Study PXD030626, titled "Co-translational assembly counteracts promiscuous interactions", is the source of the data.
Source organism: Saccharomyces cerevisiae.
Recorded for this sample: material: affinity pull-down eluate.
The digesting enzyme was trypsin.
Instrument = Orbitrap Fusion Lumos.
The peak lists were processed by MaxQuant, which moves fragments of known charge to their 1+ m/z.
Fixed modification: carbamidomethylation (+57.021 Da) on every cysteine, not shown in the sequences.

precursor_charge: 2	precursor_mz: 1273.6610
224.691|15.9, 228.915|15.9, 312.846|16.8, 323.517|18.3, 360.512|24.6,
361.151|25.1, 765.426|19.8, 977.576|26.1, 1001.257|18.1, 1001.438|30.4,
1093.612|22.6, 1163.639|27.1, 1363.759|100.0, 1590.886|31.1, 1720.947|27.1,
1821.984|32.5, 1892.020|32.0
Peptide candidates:
  NYTYLATENISLADLVAASIFTR 90%
Mods: none
Calculated mass: 2545.3064 Da
Bond coverage: 6 of 22
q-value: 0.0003
Protein match: Elongation factor 1-gamma 1 (CAM1, P29547)
Location: 149-171
Organism: Saccharomyces cerevisiae
Measured neutral mass: 2545.307 Da
Order taken from the database: N1-L5, A6-E8, N9-I10, S11-L12, A13-D14, L15-V16, A17-R23
Ion assignments: 1363.76 [y13], 1892.02 [y18], 1590.89 [y15], 1163.64 [y11], 977.58 [y9], 361.15 [b3-H2O], 765.43 [y7]